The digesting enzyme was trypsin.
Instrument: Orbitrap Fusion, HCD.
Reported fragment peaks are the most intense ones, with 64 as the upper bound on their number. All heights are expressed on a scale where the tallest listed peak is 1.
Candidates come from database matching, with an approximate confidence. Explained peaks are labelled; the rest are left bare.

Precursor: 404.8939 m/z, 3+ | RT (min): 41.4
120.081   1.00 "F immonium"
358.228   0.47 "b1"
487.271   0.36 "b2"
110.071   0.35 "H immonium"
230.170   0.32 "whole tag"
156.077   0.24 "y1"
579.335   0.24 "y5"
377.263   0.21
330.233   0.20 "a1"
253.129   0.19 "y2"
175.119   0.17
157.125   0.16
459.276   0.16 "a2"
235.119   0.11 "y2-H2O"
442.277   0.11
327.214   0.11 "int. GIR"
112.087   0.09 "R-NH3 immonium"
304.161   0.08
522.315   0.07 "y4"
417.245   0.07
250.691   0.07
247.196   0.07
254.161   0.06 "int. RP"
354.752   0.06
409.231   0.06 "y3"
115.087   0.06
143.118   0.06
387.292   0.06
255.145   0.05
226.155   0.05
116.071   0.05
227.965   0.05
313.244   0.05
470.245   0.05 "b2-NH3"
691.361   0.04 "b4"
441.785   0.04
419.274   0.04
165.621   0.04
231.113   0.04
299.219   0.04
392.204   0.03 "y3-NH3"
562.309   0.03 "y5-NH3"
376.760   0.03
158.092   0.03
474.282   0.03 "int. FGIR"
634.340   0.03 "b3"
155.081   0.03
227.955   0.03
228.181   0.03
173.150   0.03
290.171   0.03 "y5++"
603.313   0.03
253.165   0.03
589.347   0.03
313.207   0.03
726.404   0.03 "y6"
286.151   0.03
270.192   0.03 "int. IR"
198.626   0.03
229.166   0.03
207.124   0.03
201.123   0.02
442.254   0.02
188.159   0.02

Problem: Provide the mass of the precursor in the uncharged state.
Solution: With 1.00728 as the proton mass, (m/z − 1.00728) × 3 = 1211.660 Da.

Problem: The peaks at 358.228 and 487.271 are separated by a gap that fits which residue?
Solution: Subtraction gives 129.043, which matches the residue mass of glutamate (E) (129.043).

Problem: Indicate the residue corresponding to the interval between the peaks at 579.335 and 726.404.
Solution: The gap amounts to 147.069; the matching residue is phenylalanine (F) at residue mass 147.068.

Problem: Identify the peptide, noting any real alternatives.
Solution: [TMT6plex]-QEFGIRPH, 0.99

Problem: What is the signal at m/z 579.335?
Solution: The identity of the m/z 579.335 peak is y5: the last 5 residues (GIRPH), charge 1+.

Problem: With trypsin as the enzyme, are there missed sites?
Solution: There are none.